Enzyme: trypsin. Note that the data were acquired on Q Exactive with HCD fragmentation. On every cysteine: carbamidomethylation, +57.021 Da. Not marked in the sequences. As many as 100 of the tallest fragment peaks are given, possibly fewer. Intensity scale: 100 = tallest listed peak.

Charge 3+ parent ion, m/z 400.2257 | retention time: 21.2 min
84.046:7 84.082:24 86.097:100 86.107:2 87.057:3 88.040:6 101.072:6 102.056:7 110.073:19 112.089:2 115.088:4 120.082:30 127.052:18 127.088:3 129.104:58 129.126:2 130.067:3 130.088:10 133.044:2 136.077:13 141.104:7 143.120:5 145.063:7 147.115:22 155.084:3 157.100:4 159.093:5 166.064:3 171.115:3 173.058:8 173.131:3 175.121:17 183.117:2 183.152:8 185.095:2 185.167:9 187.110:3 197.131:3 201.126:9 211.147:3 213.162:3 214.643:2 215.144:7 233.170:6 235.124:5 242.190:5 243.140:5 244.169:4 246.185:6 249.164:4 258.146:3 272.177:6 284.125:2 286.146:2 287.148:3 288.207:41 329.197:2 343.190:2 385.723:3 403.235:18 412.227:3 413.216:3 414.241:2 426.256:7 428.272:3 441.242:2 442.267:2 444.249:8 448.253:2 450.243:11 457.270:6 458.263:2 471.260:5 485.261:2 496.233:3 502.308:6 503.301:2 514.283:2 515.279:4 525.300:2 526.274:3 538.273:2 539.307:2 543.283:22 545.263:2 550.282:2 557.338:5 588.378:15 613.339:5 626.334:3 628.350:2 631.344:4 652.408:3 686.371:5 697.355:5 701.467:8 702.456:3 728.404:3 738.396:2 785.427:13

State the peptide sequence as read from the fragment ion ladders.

Neutral precursor mass: 1197.655 Da, from m/z 400.2257 at charge 3+.

Beginning at water plus a proton (19.018), read the y ions from the C-terminus:
y1 175.121: +156.103 = R
y2 288.207: +113.086 = L/I
y3 403.235: +115.028 = D
y4 502.308: +99.073 = V
y5 631.344: +129.036 = E
y6 728.404: +97.060 = P
y7 785.427: +57.023 = G
What is left from the last y ion to MH+: 413.24 = a gap, left open

For the b series, read from the N-terminus and start from a proton (1.007):
b2 173.058: +172.051 = a mass that would fit D + G
b3 286.146: +113.088 = L/I
b4 414.241: +128.095 = K
b5 471.260: +57.019 = G
b7 697.355: +226.095 = a mass that would fit E + P

Reading, N- to C-terminus: [gap 172.051]LKGPEVDLR (unresolved stretches are given as masses). Mass does not tell L from I, so L stands for either.

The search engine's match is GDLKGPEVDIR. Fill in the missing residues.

GD accounts for the 172.051 gap (calc. 172.048).
The whole peptide comes to 1197.635 Da, against 1197.655 measured.

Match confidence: 0.99
Fragment assignments: Imm-E-H2O (84.046), Imm-K-NH3 (84.082), Imm-L/I (86.097), Imm-D (88.040), Imm-E (102.056), Imm-R-NH3 (112.089), a2 (145.063), b2 (173.058), y1 (175.121), y4-NH3^2 (243.140), a3 (258.146), int GPE (284.125), b3 (286.146), y2 (288.207), y3 (403.235), int KGPE (412.227), b4 (414.241), y8^2 (457.270), b5 (471.260), y4 (502.308), y5-H2O (613.339), y5 (631.344), b7 (697.355), y6 (728.404), y7 (785.427)